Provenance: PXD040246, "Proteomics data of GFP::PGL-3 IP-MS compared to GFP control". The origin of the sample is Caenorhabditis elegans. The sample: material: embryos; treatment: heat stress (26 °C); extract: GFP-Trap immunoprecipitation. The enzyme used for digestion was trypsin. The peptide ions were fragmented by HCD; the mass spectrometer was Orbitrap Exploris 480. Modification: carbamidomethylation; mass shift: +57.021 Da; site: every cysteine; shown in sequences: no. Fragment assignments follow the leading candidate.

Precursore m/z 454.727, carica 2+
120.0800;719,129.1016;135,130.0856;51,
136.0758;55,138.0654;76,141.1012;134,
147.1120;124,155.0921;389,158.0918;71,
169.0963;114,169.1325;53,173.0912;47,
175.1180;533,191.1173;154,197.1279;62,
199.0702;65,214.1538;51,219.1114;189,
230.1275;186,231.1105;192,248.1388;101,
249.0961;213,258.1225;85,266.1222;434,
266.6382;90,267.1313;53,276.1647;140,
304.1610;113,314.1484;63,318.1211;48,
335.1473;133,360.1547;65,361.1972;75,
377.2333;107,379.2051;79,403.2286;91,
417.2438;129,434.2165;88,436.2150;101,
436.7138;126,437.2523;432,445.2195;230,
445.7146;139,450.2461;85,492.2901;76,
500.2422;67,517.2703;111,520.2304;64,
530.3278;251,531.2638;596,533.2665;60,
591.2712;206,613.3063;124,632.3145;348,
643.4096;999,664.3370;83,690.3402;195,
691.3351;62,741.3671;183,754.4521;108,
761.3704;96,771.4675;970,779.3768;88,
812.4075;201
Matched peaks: 175.1180 y1 | 276.1647 y2 | 520.2304 y4 | 591.2712 y5 | 690.3402 y6 | 761.3704 y7 | 219.1114 b2 | 158.0918 y1-NH3 | 500.2422 b5-H2O | 191.1173 a2 | 445.7146 prec-H2O^2+ | 120.0800 Imm-F
Proposed peptides:
1) FAVAEDTR | 95%
Calculated monoisotopic mass: 907.4399 Da | Protein match: Arf-GAP with ANK repeat and PH domain-containing protein cnt-1 (cnt-1, Q9XXH8) | Position in protein: 564-571 | Precursor neutral mass: 907.439 Da